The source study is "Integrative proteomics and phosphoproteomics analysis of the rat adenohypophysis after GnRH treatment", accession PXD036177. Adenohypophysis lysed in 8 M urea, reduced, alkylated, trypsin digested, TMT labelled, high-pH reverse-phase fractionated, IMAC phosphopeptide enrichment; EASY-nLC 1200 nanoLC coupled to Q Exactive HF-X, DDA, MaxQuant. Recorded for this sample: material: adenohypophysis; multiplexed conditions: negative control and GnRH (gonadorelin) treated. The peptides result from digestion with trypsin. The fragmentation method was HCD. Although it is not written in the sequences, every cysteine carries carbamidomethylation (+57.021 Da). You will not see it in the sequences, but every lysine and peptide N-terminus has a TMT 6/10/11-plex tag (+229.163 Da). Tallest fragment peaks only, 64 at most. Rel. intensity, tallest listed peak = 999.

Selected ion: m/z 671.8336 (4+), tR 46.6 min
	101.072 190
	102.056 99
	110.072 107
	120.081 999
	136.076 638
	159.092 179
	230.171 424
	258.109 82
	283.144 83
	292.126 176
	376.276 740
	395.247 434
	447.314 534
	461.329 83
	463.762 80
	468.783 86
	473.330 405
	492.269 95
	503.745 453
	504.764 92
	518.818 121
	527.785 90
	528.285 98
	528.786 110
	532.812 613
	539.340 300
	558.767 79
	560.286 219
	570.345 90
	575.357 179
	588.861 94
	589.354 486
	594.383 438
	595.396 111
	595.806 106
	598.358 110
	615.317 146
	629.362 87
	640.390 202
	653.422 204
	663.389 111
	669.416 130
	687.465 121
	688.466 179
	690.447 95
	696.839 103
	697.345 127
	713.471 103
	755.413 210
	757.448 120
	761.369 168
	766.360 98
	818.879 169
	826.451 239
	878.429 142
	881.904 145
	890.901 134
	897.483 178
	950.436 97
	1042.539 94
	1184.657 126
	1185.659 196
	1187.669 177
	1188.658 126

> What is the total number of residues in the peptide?
Residues: 18.

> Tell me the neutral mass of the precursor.
Subtract 1.00728 from the m/z and multiply the result by 4: 2683.305 Da.

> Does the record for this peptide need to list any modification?
Yes, list deamidation on N11.

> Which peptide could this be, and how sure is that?
RQDWDGELYEN(deam)GSFYFAK (near certain, 98%)

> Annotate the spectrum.
Q immonium at 101.072, E immonium at 102.056, F immonium at 120.081, Y immonium at 136.076, W immonium at 159.092, whole tag at 230.171, y1 at 376.276, y2 at 447.314, b7^2 at 558.767, y3 at 594.383, b8^2 at 615.317, b3 at 629.362, b9^2 at 696.839, b9^2 iso1 at 697.345, y4 at 757.448, b10^2 at 761.369, b11^2 at 818.879, b13-18^2 at 881.904, b13^2 at 890.901

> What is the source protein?
N-acylneuraminate cytidylyltransferase (Cmas, P69060), residues 202 to 219.

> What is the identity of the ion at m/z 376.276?
At m/z 376.276: y1, corresponding to the last residue (K), charge 1+.